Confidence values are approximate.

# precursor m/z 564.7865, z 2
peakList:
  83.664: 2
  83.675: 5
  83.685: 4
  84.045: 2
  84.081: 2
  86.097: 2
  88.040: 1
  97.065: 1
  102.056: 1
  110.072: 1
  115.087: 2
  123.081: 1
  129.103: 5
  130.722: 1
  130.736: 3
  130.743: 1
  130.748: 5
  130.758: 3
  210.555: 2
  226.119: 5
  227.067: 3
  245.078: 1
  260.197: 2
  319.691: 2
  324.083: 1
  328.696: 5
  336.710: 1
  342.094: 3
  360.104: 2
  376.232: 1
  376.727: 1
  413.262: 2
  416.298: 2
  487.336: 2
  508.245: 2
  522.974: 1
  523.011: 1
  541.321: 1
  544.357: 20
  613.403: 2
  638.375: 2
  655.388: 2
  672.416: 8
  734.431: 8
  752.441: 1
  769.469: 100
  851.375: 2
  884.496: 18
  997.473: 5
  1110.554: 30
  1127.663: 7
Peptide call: EDDPQGARKI (0.99)
Elemental formula: C46H77N15O18
Calculated mass: 1127.5571 Da
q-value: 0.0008
Source protein: Lethal(3)malignant brain tumor-like protein 2 (L3MBTL2, Q969R5)
Neutral mass: 1127.558 Da
Order not fixed by the main ion series: E1-D2
Annotated peaks: 769.469 (y7) | 544.357 (y5) | 884.496 (y8) | 672.416 (y6) | 997.473 (b9) | 226.119 (int(PQ)) | 227.067 (b2-H2O) | 342.094 (b3-H2O) | 84.081 (Imm-K-NH3) | 86.097 (Imm-L/I) | 638.375 (int(PQGARK)) | 84.045 (Imm-E-H2O) | 655.388 (y6-NH3) | 360.104 (b3) | 260.197 (y2) | 487.336 (y4) | 413.262 (int(GARK)) | 416.298 (y3) | 88.040 (Imm-D) | 336.710 (y6^2+) | 752.441 (y7-NH3) | 376.727 (y7-NH3^2+) | 245.078 (b2) | 102.056 (a1)

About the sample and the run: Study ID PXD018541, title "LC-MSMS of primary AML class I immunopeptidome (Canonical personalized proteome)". Sample: Homo sapiens. Experimental condition: material: xenograft tumor from NSG mouse; clinical group: acute myeloid leukemia; extract: MHC class I peptides. The spectra come from peptides that were not subjected to protease digestion. What were the spectra measured on? Q Exactive HF.